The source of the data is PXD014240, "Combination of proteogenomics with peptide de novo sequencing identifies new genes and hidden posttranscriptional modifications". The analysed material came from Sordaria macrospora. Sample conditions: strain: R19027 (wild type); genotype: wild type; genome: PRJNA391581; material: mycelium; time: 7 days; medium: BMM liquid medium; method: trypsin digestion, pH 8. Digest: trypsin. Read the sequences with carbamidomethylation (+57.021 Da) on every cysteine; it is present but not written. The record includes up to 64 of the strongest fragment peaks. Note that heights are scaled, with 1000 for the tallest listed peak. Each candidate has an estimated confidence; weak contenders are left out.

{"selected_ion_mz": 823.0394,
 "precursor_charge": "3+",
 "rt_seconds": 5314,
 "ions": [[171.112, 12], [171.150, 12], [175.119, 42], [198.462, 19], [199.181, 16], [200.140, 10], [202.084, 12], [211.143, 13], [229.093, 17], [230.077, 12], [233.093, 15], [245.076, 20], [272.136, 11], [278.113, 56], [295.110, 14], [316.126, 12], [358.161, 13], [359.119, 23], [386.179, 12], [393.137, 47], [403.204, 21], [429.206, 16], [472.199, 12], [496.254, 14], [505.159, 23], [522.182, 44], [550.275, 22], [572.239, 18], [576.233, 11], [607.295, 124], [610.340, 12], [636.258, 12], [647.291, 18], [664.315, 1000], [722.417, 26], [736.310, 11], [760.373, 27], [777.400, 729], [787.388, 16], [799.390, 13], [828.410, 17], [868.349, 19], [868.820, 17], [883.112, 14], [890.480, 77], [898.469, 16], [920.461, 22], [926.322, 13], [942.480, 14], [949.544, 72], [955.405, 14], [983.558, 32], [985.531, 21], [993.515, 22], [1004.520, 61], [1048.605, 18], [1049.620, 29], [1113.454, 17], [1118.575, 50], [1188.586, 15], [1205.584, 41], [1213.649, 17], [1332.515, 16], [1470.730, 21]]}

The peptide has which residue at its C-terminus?
Arginine (R)

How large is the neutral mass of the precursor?
2466.096 Da, i.e. (m/z − 1.00728) × 3.

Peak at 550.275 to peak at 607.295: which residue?
Delta = 57.020; match: glycine (G) (residue mass 57.021).

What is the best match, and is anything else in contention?
YNDELTM(+15.99)TFMSNNLIGGFNNR
Assignment confidence: probable
Competing matches: YNDELTMTFM(+15.99)SNNLIGGFNNR [outside chance]

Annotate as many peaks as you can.
ion	m/z
internal-IG	171.112
y1+	175.119
internal-SN	202.084
internal-NN	229.093
internal-ND	230.077
internal-DE	245.076
y2-NH3+	272.136
b2+	278.113
internal-SNN	316.126
internal-DEL	358.161
internal-NDE	359.119
y3-NH3+	386.179
b3+	393.137
y3+	403.204
internal-SNNL	429.206
internal-NDEL	472.199
b4-NH3+	505.159
b4+	522.182
y4+	550.275
y5+	607.295
y6-NH3+	647.291
y6+	664.315
b6+	736.310
y7-NH3+	760.373
y7+	777.400
y8+	890.480
y9+	1004.520
b9-H2O+	1113.454
y10+	1118.575
y11-NH3+	1188.586
y11+	1205.584
b11-NH3+	1332.515

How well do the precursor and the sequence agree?
Compared with the calculated m/z (823.0387), the error amounts to +0.8 ppm.

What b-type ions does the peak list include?
b2, b3, b4 and b6.

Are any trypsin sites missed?
Zero.

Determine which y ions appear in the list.
y1, y3, y4, y5, y6, y7, y8, y9, y10 and y11.